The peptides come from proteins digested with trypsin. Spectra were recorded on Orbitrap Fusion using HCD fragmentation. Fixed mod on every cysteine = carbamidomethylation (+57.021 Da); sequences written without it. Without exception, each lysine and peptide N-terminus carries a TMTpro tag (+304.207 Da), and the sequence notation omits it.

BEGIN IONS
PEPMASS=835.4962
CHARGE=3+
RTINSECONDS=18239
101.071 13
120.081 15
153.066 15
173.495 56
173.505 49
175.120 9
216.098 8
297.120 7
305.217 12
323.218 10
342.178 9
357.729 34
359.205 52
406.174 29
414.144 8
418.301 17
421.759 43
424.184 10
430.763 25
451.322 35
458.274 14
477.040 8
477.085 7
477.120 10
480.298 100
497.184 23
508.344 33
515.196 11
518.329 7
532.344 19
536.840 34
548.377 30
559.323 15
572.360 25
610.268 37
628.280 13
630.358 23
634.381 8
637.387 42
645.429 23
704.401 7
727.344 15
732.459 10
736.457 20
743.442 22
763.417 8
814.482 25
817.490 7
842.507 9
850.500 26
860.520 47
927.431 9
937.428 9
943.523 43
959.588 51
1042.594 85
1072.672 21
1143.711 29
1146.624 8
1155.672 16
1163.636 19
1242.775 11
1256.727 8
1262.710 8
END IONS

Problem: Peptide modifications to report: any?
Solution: No, nothing to report.

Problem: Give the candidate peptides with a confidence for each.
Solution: INISQVIAVVGQQNVEGK
ID confidence: 99%

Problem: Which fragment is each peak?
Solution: 101.071 (Imm-Q), 305.217 (whole tag), 342.178 (internal QNV), 418.301 (b1), 451.322 (y1), 508.344 (y2), 532.344 (b2), 637.387 (y3), 645.429 (b3), 732.459 (b4), 736.457 (y4), 814.482 (y13-NH3^2+), 842.507 (b5-H2O), 850.500 (y5), 860.520 (b5), 959.588 (b6), 1072.672 (b7), 1143.711 (b8), 1163.636 (y8), 1242.775 (b9), 1262.710 (y9)